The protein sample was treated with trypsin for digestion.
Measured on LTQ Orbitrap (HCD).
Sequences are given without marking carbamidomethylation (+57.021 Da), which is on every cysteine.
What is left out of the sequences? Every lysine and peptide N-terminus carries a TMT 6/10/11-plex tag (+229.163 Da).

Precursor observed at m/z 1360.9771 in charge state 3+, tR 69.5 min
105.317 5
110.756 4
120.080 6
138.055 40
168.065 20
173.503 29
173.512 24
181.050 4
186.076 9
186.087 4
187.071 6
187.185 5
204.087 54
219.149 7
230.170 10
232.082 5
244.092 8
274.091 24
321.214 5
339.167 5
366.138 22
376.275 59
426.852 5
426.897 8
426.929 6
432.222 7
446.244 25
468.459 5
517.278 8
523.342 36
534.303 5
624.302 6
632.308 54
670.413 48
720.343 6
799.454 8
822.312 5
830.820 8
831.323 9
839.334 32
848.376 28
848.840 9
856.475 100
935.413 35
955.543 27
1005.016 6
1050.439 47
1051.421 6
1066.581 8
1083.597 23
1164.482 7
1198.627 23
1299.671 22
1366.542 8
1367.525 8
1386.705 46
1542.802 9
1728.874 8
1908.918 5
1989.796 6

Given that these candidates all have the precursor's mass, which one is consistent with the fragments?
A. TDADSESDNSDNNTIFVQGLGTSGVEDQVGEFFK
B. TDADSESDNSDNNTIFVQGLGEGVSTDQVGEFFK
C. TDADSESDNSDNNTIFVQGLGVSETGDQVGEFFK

Option B. Number of matched b and y ions: 17 for A, 20 for B and 17 for C.

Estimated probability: 99%
Peaks accounted for:
y1: 376.275
y2: 523.342
y3: 670.413
y4: 799.454
y5: 856.475
y6: 955.543
y7: 1083.597
y8: 1198.627
y9: 1299.671
y10: 1386.705
y12: 1542.802
y14: 1728.874
b2: 446.244
b3: 517.278
b4: 632.308
b6: 848.376
b7: 935.413
b8: 1050.439
b9: 1164.482
b11: 1366.542
y7-17: 1066.581
y17-18^2+: 1005.016
int QG: 186.087
int DA: 187.071
int DQ: 244.092
int FVQG: 432.222
immonium F: 120.080
tag ion: 230.170